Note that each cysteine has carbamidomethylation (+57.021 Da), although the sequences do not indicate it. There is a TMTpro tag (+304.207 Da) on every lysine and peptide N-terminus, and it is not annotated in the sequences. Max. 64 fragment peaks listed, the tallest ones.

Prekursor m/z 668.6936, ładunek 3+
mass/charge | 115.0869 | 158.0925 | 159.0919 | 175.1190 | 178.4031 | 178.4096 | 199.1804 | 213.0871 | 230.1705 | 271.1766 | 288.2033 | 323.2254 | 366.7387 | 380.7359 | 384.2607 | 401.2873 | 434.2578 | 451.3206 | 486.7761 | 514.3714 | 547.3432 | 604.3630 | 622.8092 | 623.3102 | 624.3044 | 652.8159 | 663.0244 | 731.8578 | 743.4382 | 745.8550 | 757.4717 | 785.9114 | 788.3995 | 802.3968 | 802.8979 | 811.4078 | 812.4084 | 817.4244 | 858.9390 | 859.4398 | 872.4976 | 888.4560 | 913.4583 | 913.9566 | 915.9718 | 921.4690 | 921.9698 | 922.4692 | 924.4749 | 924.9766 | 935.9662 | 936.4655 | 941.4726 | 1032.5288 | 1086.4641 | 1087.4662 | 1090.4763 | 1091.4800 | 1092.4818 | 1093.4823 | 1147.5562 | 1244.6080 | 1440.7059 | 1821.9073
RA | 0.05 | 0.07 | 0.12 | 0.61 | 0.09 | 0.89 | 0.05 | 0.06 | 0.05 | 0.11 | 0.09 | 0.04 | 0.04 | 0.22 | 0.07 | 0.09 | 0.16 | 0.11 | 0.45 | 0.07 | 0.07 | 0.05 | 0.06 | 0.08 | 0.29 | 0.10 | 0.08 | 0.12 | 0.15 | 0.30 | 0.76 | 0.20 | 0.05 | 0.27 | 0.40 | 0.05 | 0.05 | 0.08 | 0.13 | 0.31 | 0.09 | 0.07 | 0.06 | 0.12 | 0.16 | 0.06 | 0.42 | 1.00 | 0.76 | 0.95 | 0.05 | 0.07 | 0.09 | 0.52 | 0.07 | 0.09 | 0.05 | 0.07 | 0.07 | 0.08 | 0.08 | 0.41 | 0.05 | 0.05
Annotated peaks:
158.0925 y1-17
159.0919 immonium W
175.1190 y1
213.0871 PD internal
271.1766 y2-17
288.2033 y2
380.7359 b4(2+)
384.2607 y3-17
401.2873 y3
434.2578 b1
486.7761 b6(2+)
514.3714 y4
547.3432 b2
604.3630 b3
622.8092 y10(2+)
623.3102 y10(2+) M+1
624.3044 b8(2+)
652.8159 b9(2+)
663.0244 precursor-17(3+)
743.4382 b4-17
745.8550 b10(2+)
757.4717 y6
785.9114 y13(2+)
802.3968 b11(2+)
802.8979 b11(2+) M+1
858.9390 b12(2+)
872.4976 y7
1032.5288 y8
1147.5562 y9
1244.6080 y10
1440.7059 y12-17
Proposed peptide: ELGRPDCDGWLLLR
Conf.: very strong, 99%
Modified residues: only the fixed ones | Calculated monoisotopic mass: 2003.0583 Da | Error: +0.3 ppm | Cleavages seen: 13 of 13 | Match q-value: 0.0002 | Source protein: Connector enhancer of kinase suppressor of ras 1 (CNKSR1, Q969H4) | Residues: 400-413 | Species: Homo sapiens | Observed mass: 2003.059 Da | Stretches of unproven order: none

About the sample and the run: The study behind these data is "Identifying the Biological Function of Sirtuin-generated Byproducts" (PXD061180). Sample organism: Homo sapiens. Conditions of this sample: strain: HCT116; material: cell lysate; extract: soluble fraction after 48-58 °C heat gradient; multiplexed treatments: water control, O-acetyl-ADP-ribose, ADP-ribose, nicotinamide, NAD, AMP (1 mM each). Peptides were produced with trypsin as the protease. Run on Orbitrap Fusion Lumos, fragmented with HCD.